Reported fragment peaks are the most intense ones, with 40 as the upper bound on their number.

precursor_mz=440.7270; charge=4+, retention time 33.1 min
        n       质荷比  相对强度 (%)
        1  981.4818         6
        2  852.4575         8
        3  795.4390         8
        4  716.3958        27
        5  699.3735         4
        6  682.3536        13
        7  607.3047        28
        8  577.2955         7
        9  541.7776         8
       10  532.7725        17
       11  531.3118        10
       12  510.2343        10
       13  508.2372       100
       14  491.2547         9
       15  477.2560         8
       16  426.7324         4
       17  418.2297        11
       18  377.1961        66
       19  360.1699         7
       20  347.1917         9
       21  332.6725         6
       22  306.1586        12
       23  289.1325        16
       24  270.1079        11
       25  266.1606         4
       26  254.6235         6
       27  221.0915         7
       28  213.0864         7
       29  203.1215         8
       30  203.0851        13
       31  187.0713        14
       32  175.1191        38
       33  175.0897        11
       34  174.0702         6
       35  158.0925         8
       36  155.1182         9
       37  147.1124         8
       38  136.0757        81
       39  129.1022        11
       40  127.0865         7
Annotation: 175.1191 -> y1 +R | 306.1586 -> y2 +M | 377.1961 -> y3 +A | 508.2372 -> y4 +M | 254.6235 -> y4++ | 607.3047 -> y5 +V | 266.1606 -> b2 +HK | 127.0865 -> b3+++ +L | 682.3536 -> b6 +TSD | 795.4390 -> b7 +L | 852.4575 -> b8 +G | 426.7324 -> b8++ | 491.2547 -> b9++ +E | 541.7776 -> b10++ +T | 577.2955 -> b11++ +A | 158.0925 -> y1-NH3 | 289.1325 -> y2-NH3 | 360.1699 -> y3-NH3 | 332.6725 -> b6-H2O++ | 532.7725 -> b10-H2O++ | 175.0897 -> internal MA-CO | 187.0713 -> internal GE | 203.0851 -> internal MA
Likeliest peptide: HKLTSDLGETAVMAMR (prob. 99%)
Mods: none
Monoisotopic mass: 1758.8757 Da
Precursor error: +1.8 ppm
Share of listed intensity explained: 64%
Bonds covered: 12 of 15
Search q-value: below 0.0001
Protein: beta-glucosidase (CCNA_03149, A0A0H3CBJ4)
Observed mass: 1758.879 Da

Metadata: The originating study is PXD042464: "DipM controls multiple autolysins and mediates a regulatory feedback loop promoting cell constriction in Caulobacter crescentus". Biological source: Caulobacter vibrioides. Conditions of this sample: strain: NA1000 derivative; material: cells; extract: anti-FLAG co-immunoprecipitation after formaldehyde crosslinking. The digesting enzyme was trypsin. Acquisition: HCD on Q Exactive Plus.